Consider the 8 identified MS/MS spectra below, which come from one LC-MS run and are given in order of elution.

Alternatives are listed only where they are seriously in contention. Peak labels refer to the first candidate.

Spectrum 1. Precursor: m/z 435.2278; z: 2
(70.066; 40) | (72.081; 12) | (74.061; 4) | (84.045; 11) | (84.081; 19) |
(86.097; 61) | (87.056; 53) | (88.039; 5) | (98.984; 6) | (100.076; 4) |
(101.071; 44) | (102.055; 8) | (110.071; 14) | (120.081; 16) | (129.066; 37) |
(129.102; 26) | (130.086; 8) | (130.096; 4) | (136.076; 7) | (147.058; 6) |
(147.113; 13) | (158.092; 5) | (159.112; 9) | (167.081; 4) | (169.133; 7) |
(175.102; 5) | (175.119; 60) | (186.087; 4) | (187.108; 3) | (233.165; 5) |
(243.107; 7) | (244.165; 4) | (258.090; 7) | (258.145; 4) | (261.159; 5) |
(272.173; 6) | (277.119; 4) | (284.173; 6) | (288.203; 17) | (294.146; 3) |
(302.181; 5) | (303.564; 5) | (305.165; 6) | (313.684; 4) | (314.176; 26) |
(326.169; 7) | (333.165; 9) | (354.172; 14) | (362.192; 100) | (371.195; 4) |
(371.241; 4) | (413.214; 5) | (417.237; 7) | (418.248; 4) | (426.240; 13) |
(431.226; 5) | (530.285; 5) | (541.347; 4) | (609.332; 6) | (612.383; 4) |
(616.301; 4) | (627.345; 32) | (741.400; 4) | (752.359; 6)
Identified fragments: 362.192 is y6-H2O++, 86.097 is imm L/I, 87.056 is imm N, 101.071 is a1, 627.345 is y5, 314.176 is y5++, 129.102 is y1-H2O, 84.081 is imm K-NH3, 110.071 is imm H, 147.113 is y1, 84.045 is imm E-H2O, 102.055 is imm E, 130.086 is y1-NH3, 243.107 is b2, 305.165 is y5-H2O++, 284.173 is y2, 609.332 is y5-H2O, 413.214 is y3, 74.061 is imm T, 371.195 is y6++, 741.400 is y6
Candidates: {"QNLTEHK": "90%"}
Chemical formula: C36H60N12O13; Calculated monoisotopic mass: 868.4403 Da; Precursor error: +0.9 ppm; Observed mass: 868.441 Da; Residues the ladder does not order: L3-T4

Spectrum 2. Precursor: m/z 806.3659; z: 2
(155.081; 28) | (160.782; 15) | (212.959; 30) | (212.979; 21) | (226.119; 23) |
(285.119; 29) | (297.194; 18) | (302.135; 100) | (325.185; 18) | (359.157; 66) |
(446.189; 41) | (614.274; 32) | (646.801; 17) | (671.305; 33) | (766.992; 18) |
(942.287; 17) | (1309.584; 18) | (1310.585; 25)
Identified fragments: 302.135 is y3, 359.157 is y4, 446.189 is y5, 671.305 is y8, 614.274 is y7, 285.119 is b4-H2O, 155.081 is internal-GP, 1310.585 is b15, 226.119 is internal-PQ, 1309.584 is y14, 325.185 is internal-PQV
Candidates: {"GSSAPQVQDAGPASGPGE": "90%"}
Chemical formula: C65H102N20O28; Calculated monoisotopic mass: 1610.7172 Da; Precursor error: +0.0 ppm; Observed mass: 1610.717 Da; Residues the ladder does not order: G1-A4, P5-A10, P12-A13, P16-E18

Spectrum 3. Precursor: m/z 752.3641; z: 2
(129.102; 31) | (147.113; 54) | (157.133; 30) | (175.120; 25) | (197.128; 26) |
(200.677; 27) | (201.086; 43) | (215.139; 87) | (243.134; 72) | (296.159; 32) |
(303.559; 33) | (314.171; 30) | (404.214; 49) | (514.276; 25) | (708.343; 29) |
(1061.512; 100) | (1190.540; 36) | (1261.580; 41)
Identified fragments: 1061.512 is y9, 215.139 is a2, 243.134 is b2, 147.113 is y1, 404.214 is y3, 201.086 is internal-AE, 1261.580 is y11, 296.159 is b3-H2O, 129.102 is y1-H2O, 314.171 is b3
Candidates: {"ELAESENDLVQEK": "90%"}
Chemical formula: C62H102N16O27; Calculated monoisotopic mass: 1502.7100 Da; Precursor error: +2.4 ppm; Observed mass: 1502.714 Da; Residues the ladder does not order: E1-L2, S5-V10, Q11-E12

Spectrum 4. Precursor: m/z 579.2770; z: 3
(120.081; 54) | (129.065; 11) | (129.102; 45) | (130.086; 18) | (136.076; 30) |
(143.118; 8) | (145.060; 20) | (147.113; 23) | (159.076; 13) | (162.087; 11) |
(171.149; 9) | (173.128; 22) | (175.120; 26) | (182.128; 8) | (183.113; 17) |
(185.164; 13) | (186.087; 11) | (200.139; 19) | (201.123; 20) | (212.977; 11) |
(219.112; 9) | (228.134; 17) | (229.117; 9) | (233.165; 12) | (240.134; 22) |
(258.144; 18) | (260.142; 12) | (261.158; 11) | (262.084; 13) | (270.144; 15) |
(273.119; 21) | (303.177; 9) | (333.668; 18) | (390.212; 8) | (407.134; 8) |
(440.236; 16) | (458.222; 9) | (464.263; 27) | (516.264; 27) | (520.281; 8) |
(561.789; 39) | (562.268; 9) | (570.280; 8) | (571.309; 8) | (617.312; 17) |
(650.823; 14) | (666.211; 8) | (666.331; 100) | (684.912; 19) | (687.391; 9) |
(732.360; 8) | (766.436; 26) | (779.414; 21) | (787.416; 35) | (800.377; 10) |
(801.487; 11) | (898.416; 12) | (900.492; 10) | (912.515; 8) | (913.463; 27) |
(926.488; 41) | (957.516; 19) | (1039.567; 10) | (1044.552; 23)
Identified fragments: 666.331 is y6, 120.081 is imm F, 926.488 is y8, 136.076 is imm Y, 175.120 is y1, 779.414 is y7, 273.119 is b3, 145.060 is b2, 333.668 is y6++, 440.236 is y4, 650.823 is y11++, 1039.567 is y9, 303.177 is y3, 390.212 is y7++, 732.360 is y12++, 520.281 is y9++
Candidates: {"SGQYSC(+71.04)IFLPEHAGR": "99%"}
Chemical formula: C76H114N22O23S; Calculated monoisotopic mass: 1734.8148 Da; Precursor error: -3.2 ppm; Observed mass: 1734.809 Da; Residues the ladder does not order: S1-G2, S5-C6, P10-E11, A13-G14

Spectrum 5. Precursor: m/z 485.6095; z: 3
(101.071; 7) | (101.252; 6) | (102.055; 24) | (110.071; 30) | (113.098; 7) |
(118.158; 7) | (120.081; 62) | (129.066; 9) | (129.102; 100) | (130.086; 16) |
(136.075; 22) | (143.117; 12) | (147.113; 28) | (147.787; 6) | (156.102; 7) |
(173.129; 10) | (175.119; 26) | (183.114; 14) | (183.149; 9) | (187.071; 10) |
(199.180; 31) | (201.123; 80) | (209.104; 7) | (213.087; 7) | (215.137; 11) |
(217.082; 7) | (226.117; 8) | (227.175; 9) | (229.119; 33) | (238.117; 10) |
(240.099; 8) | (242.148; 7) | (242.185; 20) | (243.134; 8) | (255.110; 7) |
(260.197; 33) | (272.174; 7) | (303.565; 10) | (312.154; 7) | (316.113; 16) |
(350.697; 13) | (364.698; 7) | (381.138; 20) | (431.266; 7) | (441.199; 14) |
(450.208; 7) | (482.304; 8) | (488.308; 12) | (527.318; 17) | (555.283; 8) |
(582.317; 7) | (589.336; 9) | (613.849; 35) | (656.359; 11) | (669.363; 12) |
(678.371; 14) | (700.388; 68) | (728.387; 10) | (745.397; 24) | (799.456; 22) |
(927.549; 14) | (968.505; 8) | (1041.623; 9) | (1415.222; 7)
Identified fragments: 129.102 is y1-H2O, 201.123 is a2, 700.388 is y6, 613.849 is y11++, 260.197 is y2, 229.119 is b2, 147.113 is y1, 102.055 is imm E, 799.456 is y7, 242.185 is y2-H2O, 130.086 is y1-NH3, 316.113 is internal-EGE, 678.371 is y12++, 927.549 is y8, 441.199 is internal-PDVE, 350.697 is y6++, 488.308 is y4, 669.363 is y12-H2O++, 656.359 is b6, 312.154 is internal-VPD
Candidates: {"VEGEIKVPDVELK": "99%"}
Chemical formula: C65H111N15O22; Calculated monoisotopic mass: 1453.8028 Da; Precursor error: +2.6 ppm; Observed mass: 1453.807 Da; Residues the ladder does not order: G3-I5, P8-D9, V10-E11

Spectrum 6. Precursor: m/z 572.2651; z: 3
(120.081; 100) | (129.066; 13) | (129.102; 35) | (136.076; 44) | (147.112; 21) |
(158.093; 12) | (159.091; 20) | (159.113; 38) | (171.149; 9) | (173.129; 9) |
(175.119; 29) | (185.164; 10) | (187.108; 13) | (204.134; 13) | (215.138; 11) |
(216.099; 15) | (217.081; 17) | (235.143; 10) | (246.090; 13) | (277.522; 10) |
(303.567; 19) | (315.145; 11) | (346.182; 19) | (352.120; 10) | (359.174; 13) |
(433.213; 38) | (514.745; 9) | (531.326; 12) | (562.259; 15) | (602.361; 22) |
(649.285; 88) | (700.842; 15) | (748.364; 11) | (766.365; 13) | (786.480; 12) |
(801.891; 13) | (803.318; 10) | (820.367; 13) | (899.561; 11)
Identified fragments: 120.081 is imm F, 649.285 is y7, 136.076 is imm Y, 159.113 is internal-VS-CO, 433.213 is y5, 175.119 is y1, 159.091 is imm W, 346.182 is y4, 217.081 is internal-SE, 562.259 is y6, 820.367 is b6, 187.108 is internal-VS, 158.093 is y1-NH3, 315.145 is b2, 748.364 is y8
Candidates: {"WQYVDQFVSESGGGR": "99%"}
Chemical formula: C76H107N21O25; Calculated monoisotopic mass: 1713.7747 Da; Precursor error: -0.7 ppm; Observed mass: 1713.773 Da; Residues the ladder does not order: W1-Q2, Y3-Q6

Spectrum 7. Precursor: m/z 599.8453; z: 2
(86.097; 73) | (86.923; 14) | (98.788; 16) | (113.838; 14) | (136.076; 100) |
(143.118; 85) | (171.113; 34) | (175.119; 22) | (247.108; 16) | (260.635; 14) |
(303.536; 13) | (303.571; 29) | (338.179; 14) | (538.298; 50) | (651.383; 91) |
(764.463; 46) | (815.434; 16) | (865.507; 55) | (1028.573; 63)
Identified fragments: 136.076 is imm Y, 651.383 is y5, 143.118 is a2, 86.097 is imm L/I, 1028.573 is y8, 865.507 is y7, 538.298 is y4, 764.463 is y6, 171.113 is b2, 175.119 is y1, 338.179 is y2
Candidates: {"AVYTLISLYR": "99%"}
Chemical formula: C57H91N13O15; Calculated monoisotopic mass: 1197.6758 Da; Precursor error: +0.2 ppm; Observed mass: 1197.676 Da; Residues the ladder does not order: A1-V2, S7-L8

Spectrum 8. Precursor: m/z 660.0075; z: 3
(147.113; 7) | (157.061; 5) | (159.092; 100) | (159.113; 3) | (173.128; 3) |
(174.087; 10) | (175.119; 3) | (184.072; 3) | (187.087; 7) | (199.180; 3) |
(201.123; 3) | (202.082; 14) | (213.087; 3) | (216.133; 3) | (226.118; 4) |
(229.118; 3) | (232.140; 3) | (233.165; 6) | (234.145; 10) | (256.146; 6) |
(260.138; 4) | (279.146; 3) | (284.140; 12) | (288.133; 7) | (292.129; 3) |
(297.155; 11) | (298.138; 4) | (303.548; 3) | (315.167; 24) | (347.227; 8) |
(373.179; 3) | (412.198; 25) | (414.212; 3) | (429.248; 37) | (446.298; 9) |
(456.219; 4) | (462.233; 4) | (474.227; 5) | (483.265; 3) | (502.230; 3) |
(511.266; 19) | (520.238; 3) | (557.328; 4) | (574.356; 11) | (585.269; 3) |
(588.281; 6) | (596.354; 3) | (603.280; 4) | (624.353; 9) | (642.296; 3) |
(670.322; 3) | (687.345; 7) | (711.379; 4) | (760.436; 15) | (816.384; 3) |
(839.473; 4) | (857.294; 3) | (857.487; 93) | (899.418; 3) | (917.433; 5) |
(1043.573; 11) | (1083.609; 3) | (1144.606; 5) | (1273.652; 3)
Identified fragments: 159.092 is imm W, 857.487 is y7, 429.248 is y7++, 412.198 is internal-PWQ, 315.167 is b3, 511.266 is internal-PWQV, 760.436 is y6, 202.082 is b2, 284.140 is internal-WP, 574.356 is y5, 1043.573 is y8, 297.155 is b3-H2O, 174.087 is a2, 234.145 is y2, 446.298 is y4, 624.353 is internal-PWQVL, 347.227 is y3, 147.113 is y1, 288.133 is internal-TW, 687.345 is b7-H2O, 256.146 is internal-WP-CO, 588.281 is b6-H2O, 1144.606 is y9, 917.433 is b9-H2O, 462.233 is b4, 557.328 is y5-NH3, 711.379 is internal-PWQVLS, 260.138 is internal-TW-CO, 298.138 is b3-NH3, 839.473 is y7-H2O, 173.128 is internal-SL-CO, 229.118 is internal-VE, 216.133 is y2-H2O, 502.230 is b5-NH3, 1273.652 is y10, 816.384 is b8-H2O, 292.129 is internal-FGS, 184.072 is b2-H2O, 201.123 is internal-SL, 414.212 is internal-WQV
Candidates: {"NSLFGSVETWPWQVLSK": "99%"}
Chemical formula: C93H136N22O26; Calculated monoisotopic mass: 1976.9996 Da; Precursor error: +0.5 ppm; Observed mass: 1977.001 Da; Residues the ladder does not order: N1-S2, G5-V7

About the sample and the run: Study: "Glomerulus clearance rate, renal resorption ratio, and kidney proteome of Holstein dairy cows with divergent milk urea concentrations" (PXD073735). The biological source of the sample is Bos taurus. Experimental condition: strain: German Holstein; material: kidney cortex and medulla; medium: total mixed ration, 15% crude protein. Proteins were digested with trypsin. Spectrometer: Q Exactive HF.